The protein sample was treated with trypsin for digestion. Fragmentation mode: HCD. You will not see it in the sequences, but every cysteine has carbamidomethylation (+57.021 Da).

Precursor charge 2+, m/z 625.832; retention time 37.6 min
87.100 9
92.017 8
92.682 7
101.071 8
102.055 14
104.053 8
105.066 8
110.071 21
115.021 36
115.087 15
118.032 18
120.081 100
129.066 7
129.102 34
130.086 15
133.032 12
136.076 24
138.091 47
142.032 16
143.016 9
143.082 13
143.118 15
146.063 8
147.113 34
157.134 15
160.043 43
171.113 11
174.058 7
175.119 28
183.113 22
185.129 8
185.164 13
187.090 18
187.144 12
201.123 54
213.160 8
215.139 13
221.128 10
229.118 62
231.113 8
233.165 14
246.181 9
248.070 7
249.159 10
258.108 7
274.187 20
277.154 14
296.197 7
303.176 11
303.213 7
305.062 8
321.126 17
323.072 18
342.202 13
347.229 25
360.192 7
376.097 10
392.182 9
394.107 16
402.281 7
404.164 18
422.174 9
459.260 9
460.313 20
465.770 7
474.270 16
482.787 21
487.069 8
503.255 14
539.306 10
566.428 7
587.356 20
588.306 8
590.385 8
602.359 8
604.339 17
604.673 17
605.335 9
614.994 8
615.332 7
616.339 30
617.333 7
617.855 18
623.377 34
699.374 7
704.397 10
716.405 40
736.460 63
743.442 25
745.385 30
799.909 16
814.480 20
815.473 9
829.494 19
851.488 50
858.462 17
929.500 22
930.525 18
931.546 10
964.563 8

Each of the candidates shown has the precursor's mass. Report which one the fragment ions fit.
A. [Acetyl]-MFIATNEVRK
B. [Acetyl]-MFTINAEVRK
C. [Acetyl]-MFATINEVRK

B = [Acetyl]-MFTINAEVRK. b and y ions matched in the spectrum: 8 for A, 12 for B and 8 for C.

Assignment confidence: 99%
Peak annotations: [(120.08, "immonium F"), (716.41, "y6"), (147.11, "y1"), (129.10, "y1-H2O"), (829.49, "y7"), (930.53, "y8"), (404.16, "b3-H2O"), (321.13, "b2"), (130.09, "y1-NH3"), (102.06, "immonium E"), (539.31, "y9++"), (422.17, "b3"), (146.06, "a1"), (602.36, "y5"), (104.05, "immonium M"), (465.77, "y8++"), (699.37, "y6-NH3"), (402.28, "y3"), (174.06, "b1"), (303.21, "y2")]